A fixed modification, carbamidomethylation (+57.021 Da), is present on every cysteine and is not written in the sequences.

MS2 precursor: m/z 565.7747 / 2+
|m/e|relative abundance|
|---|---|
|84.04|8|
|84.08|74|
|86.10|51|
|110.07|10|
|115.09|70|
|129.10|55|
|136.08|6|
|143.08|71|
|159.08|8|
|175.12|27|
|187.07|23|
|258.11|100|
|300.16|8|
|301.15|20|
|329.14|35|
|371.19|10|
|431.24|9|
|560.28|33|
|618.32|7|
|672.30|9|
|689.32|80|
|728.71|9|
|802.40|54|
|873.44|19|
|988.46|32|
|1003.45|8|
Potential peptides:
  AADALEEQQR - near certain
Formula: C45H75N15O19; Precursor mass error: -1.3 ppm; Share of listed intensity explained: 76%; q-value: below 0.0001; Organism: Homo sapiens; Measured neutral mass: 1129.535 Da; Residues whose order the peaks leave open: none
Peak annotations:
258.11  b3
689.32  y5
143.08  b2
115.09  a2
802.40  y6
86.10  Imm-L/I
329.14  b4
560.28  y4
175.12  y1
187.07  AD internal
301.15  a4
873.44  y7
371.19  ADAL internal
431.24  y3
672.30  y5-NH3
84.04  Imm-E-H2O
300.16  DAL internal
159.08  AD-CO internal

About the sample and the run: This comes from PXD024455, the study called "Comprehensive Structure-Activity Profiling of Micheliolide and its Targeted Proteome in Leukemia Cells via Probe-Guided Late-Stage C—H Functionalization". Sample from Homo sapiens. Conditions of this sample: strain: M9-ENL1; material: cell lysate; extract: neutravidin pull-down with biotinylated micheliolide probe. Protease: trypsin. The peptide ions were fragmented by HCD; the mass spectrometer was Q Exactive Plus.